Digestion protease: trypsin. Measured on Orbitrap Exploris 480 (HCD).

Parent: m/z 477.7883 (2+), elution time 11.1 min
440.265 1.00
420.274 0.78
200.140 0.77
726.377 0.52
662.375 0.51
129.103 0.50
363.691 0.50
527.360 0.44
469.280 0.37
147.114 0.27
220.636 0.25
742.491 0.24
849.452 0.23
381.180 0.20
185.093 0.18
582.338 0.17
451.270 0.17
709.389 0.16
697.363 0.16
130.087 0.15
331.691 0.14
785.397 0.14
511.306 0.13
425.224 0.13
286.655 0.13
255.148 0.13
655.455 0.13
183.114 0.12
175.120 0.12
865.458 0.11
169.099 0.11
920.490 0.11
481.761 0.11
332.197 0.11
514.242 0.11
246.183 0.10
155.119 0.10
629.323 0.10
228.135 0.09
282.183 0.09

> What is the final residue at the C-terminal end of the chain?
K, that is, lysine.

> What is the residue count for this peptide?
9 residues.

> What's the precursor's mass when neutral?
953.562 Da. Working: subtract the proton mass 1.00728 from the m/z, then multiply by 2.

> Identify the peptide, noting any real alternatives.
- DPSKPALVK (prob. 99%)

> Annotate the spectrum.
420.274,y8++
129.103,y1-H2O+
527.360,y5+
469.280,parent-NH3++
147.114,y1+
742.491,y7+
185.093,a2+
709.389,b7+
130.087,y1-NH3+
655.455,y6+
246.183,y2+
282.183,internal PAL
Probable second peptide in the scan: KAAPTPPADAAPAPR, charge 3, m/z 477.60; its peaks: y1+ 175.120, b2+ 200.140, y4+ 440.265, y5+ 511.306, y6+ 582.338, y7+ 697.363, b9+ 849.452, y9+ 865.458, b10+ 920.490